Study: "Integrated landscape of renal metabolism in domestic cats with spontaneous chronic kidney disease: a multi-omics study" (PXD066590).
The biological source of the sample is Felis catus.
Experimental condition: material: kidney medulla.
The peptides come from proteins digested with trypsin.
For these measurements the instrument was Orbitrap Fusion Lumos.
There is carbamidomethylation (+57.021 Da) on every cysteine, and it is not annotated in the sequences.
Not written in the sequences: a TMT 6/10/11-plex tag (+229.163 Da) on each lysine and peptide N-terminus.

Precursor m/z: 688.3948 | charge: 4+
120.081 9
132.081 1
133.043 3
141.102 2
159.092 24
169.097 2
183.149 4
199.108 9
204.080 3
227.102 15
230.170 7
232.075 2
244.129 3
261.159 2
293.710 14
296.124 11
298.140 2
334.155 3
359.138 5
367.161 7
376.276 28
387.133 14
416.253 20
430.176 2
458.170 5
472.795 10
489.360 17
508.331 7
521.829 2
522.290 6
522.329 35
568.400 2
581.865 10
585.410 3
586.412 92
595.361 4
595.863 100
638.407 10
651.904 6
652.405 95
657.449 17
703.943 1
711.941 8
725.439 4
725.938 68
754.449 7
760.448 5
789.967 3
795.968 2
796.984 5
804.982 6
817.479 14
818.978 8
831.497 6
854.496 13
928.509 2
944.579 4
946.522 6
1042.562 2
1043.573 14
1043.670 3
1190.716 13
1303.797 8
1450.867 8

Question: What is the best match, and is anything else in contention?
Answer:
  KEDLVFIFWAPECAPLK [high, 99%]

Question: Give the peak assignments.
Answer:
mz,ion
376.28,y1
489.36,y2
586.41,y3
293.71,y3^2
657.45,y4
817.48,y5
946.52,y6
1043.57,y7
522.29,y7^2
831.50,b3
416.25,b3^2
944.58,b4
472.80,b4^2
522.33,b5^2
1190.72,b6
595.86,b6^2
1303.80,b7
652.41,b7^2
1450.87,b8
725.94,b8^2
818.98,b9^2
854.50,b10^2
568.40,y3-H2O
928.51,y6-H2O
141.10,int(AP-CO)
169.10,int(AP)
199.11,int(PE-CO)
204.08,int(CA-CO)
227.10,int(PE)
232.08,int(CA)
261.16,int(FI)
298.14,int(APE)
334.16,int(FW)
387.13,int(PEC)
458.17,int(APEC)
120.08,imm F
133.04,imm C(cam)
159.09,imm W
230.17,cleaved tag

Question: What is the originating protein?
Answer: ADF-H domain-containing protein (MANF, A0ABI7ZQ15), residues 140 to 156.

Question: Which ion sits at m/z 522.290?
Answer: m/z 522.290: y7^2, the last 7 residues (PECAPLK), charge 2+.

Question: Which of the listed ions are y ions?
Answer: y1, y2, y3, y4, y5, y6 and y7.

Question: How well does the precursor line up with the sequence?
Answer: Error in ppm: +0.6 (calculated m/z 688.3944).